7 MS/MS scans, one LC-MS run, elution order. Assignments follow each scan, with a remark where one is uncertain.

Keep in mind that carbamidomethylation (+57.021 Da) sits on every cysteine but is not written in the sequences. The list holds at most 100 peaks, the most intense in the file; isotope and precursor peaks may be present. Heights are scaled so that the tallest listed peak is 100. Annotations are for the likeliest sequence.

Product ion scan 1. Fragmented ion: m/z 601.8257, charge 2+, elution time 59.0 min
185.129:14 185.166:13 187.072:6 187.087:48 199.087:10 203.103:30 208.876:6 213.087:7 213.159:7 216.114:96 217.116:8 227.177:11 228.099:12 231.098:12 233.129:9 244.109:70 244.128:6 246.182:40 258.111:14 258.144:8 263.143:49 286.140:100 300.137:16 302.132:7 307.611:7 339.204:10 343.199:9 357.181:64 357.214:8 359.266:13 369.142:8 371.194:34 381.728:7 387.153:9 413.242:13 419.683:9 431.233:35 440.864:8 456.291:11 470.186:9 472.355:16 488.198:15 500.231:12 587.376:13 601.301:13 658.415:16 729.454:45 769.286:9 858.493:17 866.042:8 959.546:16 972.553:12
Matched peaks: 246.182 y2 +VK, 359.266 y3 +I, 472.355 y4 +L, 587.376 y5 +D, 658.415 y6 +A, 729.454 y7 +A, 858.493 y8 +E, 959.546 y9 +T, 244.109 b2 +GW, 216.114 a2, 258.111 internal AAD, 371.194 internal AADL, 387.153 internal EAAD, 413.242 internal ADLI, 217.116 a2 13C
Candidate sequences:
  GWTEAADLIVK (0.99)
PTMs: none | Formula: C55H87N13O17 | Precursor error: +2.1 ppm | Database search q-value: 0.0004

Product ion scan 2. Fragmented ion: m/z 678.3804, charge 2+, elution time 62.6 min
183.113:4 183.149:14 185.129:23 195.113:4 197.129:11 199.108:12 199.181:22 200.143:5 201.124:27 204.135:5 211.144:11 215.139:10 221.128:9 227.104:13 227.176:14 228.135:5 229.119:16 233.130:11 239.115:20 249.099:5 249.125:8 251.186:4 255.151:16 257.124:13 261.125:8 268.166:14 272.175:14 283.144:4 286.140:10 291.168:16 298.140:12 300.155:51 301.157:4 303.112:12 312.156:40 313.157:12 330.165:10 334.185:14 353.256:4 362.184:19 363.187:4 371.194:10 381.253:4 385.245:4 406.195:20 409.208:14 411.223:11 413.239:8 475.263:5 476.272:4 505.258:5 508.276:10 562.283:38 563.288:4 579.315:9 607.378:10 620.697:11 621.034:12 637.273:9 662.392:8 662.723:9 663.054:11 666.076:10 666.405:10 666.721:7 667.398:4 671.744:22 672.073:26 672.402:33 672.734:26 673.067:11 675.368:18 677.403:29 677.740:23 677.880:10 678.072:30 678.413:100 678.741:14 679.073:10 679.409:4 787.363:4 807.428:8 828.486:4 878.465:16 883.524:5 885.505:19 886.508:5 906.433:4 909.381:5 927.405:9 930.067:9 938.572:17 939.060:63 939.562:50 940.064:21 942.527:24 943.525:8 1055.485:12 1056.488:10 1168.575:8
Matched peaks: 204.135 y2 +GK, 291.168 y3 +S, 406.195 y4 +D, 505.258 y5 +V, 562.283 y6 +G, 675.368 y7 +I, 885.505 y9 +PL, 942.527 y10 +G, 185.129 b2 +LA, 300.155 b3 +D, 413.239 b4 +L, 662.392 b7-H2O, 385.245 a4, 677.880 prec++, 268.166 internal LGP, 286.140 internal DLG, 381.253 internal LGPL, 301.157 b3 13C, 563.288 y6 13C, 886.508 y9 13C, 943.525 y10 13C
Candidate sequences:
  LADLGPLIGVDSGK at M+1 (0.90)
PTMs: none | Formula: C60H103N15O20 | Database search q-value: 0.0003

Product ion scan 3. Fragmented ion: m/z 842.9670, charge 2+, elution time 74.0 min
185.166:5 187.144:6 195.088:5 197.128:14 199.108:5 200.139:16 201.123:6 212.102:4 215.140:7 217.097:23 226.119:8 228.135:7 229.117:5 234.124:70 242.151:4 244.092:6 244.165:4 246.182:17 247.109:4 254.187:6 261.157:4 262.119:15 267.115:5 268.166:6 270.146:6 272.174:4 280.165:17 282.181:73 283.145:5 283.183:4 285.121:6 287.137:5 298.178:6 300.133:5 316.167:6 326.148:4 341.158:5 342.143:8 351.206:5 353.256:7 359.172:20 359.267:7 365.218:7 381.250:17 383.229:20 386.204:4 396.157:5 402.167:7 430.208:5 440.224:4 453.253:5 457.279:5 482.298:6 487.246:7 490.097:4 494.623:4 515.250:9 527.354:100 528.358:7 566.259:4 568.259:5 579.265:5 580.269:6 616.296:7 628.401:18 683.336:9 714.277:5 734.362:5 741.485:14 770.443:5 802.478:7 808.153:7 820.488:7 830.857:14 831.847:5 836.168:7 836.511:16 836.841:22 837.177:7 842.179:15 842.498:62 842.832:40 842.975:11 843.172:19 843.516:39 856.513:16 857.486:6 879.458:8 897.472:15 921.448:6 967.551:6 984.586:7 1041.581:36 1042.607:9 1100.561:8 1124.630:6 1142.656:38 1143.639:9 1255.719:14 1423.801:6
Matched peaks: 246.182 y2 +VK, 359.267 y3 +L, 527.354 y5 +PA, 628.401 y6 +T, 741.485 y7 +L, 856.513 y8 +D, 984.586 y9 +Q, 1041.581 y10 +G, 1142.656 y11 +T, 1255.719 y12 +L, 1423.801 y14 +PA, 262.119 b2 +NF, 359.172 b3 +P, 430.208 b4 +A, 967.551 y9-NH3, 1124.630 y11-H2O, 341.158 b3-H2O, 342.143 b3-NH3, 234.124 a2, 270.146 internal TPA, 282.181 internal PAL, 287.137 internal TGQ, 316.167 internal FPA, 381.250 internal PALV, 383.229 internal PALT, 283.183 internal PAL 13C, 528.358 y5 13C
Candidate sequences:
  NFPALTGQDLTPALVK (0.99)
PTMs: none | Formula: C77H125N19O23 | Precursor error: -0.1 ppm | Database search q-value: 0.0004

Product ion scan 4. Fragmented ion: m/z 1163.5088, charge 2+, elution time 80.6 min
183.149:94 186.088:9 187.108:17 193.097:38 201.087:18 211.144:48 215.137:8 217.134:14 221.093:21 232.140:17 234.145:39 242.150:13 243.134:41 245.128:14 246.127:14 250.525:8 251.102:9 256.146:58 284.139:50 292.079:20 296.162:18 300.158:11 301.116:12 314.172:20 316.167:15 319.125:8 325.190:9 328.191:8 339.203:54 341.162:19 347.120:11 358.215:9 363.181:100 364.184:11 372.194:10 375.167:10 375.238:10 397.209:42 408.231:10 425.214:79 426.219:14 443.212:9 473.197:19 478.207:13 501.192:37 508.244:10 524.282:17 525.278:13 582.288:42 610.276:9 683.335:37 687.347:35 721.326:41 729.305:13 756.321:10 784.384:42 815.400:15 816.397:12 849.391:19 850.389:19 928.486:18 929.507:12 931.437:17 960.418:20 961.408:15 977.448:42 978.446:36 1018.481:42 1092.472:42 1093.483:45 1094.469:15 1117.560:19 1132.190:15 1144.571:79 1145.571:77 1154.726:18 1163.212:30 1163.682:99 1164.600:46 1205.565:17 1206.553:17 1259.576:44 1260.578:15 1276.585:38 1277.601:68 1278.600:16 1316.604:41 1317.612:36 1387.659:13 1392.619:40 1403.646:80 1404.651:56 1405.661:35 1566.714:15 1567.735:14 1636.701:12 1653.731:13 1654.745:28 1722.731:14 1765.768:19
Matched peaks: 232.140 y2 +GR, 363.181 y3 +M, 478.207 y4 +D, 721.326 y7 +SGV, 849.391 y9 +GA, 977.448 y10 +Q, 1092.472 y11 +D, 1205.565 y12 +I, 1276.585 y13 +A, 201.087 b2 +EA, 314.172 b3 +L, 443.212 b4 +E, 960.418 y10-NH3, 1259.576 y13-NH3, 296.162 b3-H2O, 300.158 internal AID, 301.116 internal DQG, 364.184 y3 13C, 850.389 y9 13C, 978.446 y10 13C, 1093.483 y11 13C, 1260.578 y13-NH3 13C
Candidate sequences:
  EALEMCWQAIDQGASGVDMGR at M+2 (0.85)
  EALEMCWQ[Deamidated]AIDQGASGVDMGR at M+1 (0.15)
The 1 Da shift has two readings: isotope or deamidation.
PTMs: only the fixed ones | Formula: C95H150N28O34S3 | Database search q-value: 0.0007

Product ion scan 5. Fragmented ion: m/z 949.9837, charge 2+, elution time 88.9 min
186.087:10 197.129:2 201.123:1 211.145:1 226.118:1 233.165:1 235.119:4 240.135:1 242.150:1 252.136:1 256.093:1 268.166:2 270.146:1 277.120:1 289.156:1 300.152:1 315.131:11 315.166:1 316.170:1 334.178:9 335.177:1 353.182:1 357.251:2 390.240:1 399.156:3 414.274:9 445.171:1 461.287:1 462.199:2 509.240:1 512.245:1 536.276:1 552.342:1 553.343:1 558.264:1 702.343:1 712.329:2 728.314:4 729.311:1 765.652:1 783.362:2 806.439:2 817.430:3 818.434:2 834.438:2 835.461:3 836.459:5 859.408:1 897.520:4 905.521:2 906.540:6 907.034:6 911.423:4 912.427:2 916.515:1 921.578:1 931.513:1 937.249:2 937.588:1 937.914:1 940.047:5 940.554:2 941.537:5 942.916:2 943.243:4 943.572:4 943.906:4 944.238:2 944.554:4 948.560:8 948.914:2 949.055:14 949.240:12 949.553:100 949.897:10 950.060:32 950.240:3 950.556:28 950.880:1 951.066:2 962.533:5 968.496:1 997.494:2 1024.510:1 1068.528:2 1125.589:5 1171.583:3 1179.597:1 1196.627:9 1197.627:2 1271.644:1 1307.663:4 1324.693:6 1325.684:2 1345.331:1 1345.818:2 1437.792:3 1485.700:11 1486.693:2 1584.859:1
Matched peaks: 357.251 y3 +PLK, 414.274 y4 +G, 806.439 y8, 905.521 y9 +V, 962.533 y10 +G, 1125.589 y11 +Y, 1196.627 y12 +A, 1324.693 y13 +Q, 1437.792 y14 +L, 1584.859 y15 +F, 186.087 b2 +NA, 315.131 b3 +E, 462.199 b4 +F, 1485.700 b14, 1179.597 y12-NH3, 1307.663 y13-NH3, 445.171 b4-NH3, 558.264 b5-NH3, 268.166 internal GPL, 1197.627 y12 13C, 1486.693 b14 13C
Candidate sequences:
  NAEFLQAYGVAIADGPLK + a sodium ion in place of a proton (+21.982 Da) (site open) (0.90)

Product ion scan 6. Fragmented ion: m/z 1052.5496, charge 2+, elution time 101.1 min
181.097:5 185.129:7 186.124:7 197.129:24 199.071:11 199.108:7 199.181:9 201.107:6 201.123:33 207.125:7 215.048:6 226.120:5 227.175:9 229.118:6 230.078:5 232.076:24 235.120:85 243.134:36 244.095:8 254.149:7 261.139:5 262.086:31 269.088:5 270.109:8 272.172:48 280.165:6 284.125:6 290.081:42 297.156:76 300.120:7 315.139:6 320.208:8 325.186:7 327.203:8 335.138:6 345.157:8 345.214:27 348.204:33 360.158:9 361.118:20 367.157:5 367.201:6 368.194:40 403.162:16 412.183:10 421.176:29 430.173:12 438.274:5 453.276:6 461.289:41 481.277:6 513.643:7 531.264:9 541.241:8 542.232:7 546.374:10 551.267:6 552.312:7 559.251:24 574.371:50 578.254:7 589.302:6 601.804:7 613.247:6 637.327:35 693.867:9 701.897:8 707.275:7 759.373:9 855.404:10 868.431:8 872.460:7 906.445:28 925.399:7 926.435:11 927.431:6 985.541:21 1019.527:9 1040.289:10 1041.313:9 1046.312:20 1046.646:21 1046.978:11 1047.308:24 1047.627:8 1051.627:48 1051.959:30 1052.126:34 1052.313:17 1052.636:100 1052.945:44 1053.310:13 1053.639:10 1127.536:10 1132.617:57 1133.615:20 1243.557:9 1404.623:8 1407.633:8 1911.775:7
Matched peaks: 261.139 y2 +EL, 421.176 y3 +C, 227.175 b2 +LL, 461.289 b4 +PH, 574.371 b5 +I, 985.541 b9, 1132.617 b10 +F, 243.134 y2-H2O, 403.162 y3-H2O, 199.181 a2, 546.374 a5, 1133.615 b10 13C
Candidate sequences:
  LLPHIPADQFPAQALACEL (0.90)
PTMs: only the fixed ones | Formula: C96H150N24O27S | Precursor error: +1.1 ppm | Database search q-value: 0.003

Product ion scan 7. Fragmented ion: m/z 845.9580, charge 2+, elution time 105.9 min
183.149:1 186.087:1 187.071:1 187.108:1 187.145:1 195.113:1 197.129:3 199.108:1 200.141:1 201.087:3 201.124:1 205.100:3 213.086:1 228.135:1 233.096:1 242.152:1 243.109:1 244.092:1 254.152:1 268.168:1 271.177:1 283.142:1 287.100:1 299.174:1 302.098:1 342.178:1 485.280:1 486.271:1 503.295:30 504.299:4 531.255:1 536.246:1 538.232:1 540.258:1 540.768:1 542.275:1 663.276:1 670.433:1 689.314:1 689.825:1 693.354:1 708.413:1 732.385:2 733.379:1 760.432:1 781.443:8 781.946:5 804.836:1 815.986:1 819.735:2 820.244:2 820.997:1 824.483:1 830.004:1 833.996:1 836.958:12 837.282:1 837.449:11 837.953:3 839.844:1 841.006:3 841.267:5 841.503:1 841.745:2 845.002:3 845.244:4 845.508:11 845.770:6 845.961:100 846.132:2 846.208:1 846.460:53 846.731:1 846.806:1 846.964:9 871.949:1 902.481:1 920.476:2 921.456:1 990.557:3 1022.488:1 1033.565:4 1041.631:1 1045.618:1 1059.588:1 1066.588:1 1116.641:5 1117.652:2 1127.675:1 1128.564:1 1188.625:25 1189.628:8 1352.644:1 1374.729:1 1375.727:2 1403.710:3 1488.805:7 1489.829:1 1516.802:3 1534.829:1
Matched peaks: none
Candidate sequences: not identified

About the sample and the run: The sample: organism: Escherichia coli prey with Bdellovibrio bacteriovorus predator; strain: B. bacteriovorus HD100 Δbd0875 on E. coli S17-1; material: empty bdelloplasts enriched by Percoll gradient; genotype: predator deletion of bd0875 (MIDAS adhesin). Proteins were proteolysed with trypsin. Instrument used: Q Exactive. Fragmentation used: HCD.